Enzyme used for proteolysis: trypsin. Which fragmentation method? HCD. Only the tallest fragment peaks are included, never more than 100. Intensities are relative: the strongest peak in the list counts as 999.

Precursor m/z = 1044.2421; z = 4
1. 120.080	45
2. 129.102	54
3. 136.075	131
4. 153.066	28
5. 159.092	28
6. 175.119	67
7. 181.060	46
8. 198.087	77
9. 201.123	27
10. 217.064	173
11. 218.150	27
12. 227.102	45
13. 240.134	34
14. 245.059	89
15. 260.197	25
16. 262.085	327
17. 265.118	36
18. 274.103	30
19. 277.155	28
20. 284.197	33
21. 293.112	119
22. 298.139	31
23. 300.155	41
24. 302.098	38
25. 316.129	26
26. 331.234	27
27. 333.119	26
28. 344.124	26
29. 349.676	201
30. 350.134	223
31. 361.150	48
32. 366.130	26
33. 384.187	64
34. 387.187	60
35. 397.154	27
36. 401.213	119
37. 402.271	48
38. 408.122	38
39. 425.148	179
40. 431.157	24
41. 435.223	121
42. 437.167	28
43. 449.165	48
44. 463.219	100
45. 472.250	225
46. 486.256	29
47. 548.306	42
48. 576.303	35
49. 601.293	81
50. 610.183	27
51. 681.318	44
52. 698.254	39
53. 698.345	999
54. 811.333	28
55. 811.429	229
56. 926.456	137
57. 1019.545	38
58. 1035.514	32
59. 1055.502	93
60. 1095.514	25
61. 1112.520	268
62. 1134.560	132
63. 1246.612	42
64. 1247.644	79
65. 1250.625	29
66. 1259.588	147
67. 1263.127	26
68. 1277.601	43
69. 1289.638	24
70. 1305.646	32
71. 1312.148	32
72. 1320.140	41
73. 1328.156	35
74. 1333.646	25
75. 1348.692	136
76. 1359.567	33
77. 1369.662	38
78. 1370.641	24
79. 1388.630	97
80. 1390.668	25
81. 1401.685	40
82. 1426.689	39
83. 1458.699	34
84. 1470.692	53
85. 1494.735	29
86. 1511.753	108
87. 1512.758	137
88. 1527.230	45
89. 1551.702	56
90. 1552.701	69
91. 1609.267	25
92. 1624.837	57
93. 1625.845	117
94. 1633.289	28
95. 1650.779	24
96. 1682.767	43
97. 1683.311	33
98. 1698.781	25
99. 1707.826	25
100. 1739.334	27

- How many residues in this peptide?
  A total of 35 residues.

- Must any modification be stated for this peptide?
  Reportable modification: yes; oxidation on M1.

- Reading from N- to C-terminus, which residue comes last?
  That is arginine (R).

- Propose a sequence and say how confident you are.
  M(ox)NYSDAIVWLKEHDVKKEDGTFYEFGEDIPEAPER
How sure: 0.99

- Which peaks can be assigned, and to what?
  175.119 y1
401.213 y3
472.250 y4
601.293 y5
698.345 y6
349.676 y6(2+)
811.429 y7
926.456 y8
1055.502 y9
1112.520 y10
1259.588 y11
1388.630 y12
1551.702 y13
262.085 b2
425.148 b3
811.333 b7
384.187 y3-NH3
681.318 y6-NH3
198.087 b2-CH4SO
245.059 b2-NH3
361.150 b3-CH4SO
408.122 b3-NH3
610.183 b5-NH3
397.154 a3
227.102 internal PE
265.118 internal YE-CO
274.103 internal SDA
284.197 internal AIV
293.112 internal YE
298.139 internal PEA
300.155 internal DAI
302.098 internal EDG
366.130 internal YSD
387.187 internal SDAI
437.167 internal YSDA
449.165 internal FGED
120.080 imm F
136.075 imm Y
159.092 imm W
1552.701 y13 M+1

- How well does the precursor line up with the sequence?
  Theoretical m/z = 1044.2401, thus error = +1.9 ppm.

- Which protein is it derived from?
  Asparagine--tRNA ligase, cytoplasmic (NARS1, O43776), residues 391 to 425.

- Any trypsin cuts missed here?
  3 missed: after K11, K16 and K17.